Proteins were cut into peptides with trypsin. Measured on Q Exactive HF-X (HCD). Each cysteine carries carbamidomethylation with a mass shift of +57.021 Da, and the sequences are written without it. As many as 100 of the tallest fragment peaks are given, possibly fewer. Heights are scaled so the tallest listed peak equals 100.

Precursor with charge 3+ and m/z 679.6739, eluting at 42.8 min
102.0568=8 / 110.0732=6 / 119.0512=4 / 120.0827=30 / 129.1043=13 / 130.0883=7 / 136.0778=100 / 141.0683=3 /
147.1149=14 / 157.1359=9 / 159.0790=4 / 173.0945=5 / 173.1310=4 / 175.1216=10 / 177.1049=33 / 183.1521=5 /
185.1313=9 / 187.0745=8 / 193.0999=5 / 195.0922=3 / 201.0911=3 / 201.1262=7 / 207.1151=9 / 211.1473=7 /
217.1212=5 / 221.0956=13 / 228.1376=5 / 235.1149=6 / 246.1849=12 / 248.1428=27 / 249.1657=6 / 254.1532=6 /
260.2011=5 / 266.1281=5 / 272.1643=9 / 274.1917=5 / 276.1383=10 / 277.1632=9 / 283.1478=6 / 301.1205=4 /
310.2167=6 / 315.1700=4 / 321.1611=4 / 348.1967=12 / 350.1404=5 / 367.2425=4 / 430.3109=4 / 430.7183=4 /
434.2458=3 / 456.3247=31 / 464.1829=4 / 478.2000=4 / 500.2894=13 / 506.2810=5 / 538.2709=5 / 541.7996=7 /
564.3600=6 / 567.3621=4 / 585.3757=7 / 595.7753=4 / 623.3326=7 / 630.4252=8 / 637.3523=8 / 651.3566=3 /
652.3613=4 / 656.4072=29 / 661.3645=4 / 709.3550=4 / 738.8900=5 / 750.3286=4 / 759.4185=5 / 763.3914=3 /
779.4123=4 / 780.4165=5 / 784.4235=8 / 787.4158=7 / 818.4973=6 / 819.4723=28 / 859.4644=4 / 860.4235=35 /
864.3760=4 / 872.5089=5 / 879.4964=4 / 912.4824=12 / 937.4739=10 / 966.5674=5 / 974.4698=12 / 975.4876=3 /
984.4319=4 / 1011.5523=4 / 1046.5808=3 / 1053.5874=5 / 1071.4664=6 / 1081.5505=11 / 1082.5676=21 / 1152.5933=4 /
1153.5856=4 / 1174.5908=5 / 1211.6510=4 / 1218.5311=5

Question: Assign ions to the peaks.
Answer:
immonium E	102.0568
immonium H	110.0732
immonium F	120.0827
y1-H2O	129.1043
y1-NH3	130.0883
immonium Y	136.0778
y1	147.1149
a2	193.0999
b2	221.0956
y2	246.1849
GEN internal	301.1205
PIV internal	310.2167
b3	350.1404
y4	456.3247
b4	464.1829
y5-H2O	567.3621
y6	656.4072
y13²⁺	738.8900
y14²⁺	787.4158
y7	819.4723
y17²⁺	937.4739
b9	984.4319
b10	1071.4664
y11	1211.6510
b11	1218.5311

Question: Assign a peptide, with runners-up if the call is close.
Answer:
- YGENPHQSASFYAEPIVK (almost certain)
Likely also present: IYAVQFHPEVR [z=2] - y1 175.1216, y2 274.1917, b3 348.1967, y4 500.2894, y5 637.3523, y6 784.4235, b7 859.4644, y7 912.4824, y8 1011.5523